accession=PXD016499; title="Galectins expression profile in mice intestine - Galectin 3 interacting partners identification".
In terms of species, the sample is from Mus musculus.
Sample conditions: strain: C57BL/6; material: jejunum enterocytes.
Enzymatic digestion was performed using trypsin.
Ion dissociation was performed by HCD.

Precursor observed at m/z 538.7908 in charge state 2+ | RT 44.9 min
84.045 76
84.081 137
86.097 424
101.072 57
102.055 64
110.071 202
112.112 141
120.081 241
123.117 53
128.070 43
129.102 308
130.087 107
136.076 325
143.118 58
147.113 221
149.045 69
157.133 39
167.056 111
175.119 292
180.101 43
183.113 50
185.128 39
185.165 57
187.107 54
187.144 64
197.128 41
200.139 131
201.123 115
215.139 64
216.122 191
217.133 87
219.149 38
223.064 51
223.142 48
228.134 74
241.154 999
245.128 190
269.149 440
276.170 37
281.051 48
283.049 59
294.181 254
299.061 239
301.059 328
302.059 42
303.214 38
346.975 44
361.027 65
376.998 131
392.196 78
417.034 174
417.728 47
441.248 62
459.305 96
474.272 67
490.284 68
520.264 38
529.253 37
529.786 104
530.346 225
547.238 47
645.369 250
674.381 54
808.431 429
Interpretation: (+26)-ELYDAGVKR (leaning, 75%)
Neutral mass: 1075.567 Da
Fragment matches:
175.119  y1+
303.214  y2+
459.305  y4+
530.346  y5+
645.369  y6+
808.431  y7+
269.149  b2+
547.238  b4+
128.070  a1+
241.154  a2+
529.786  parent-H2O++
228.134  int(AGV)
84.045  Imm-E-H2O
84.081  Imm-K-NH3
86.097  Imm-L/I
102.055  Imm-E
136.076  Imm-Y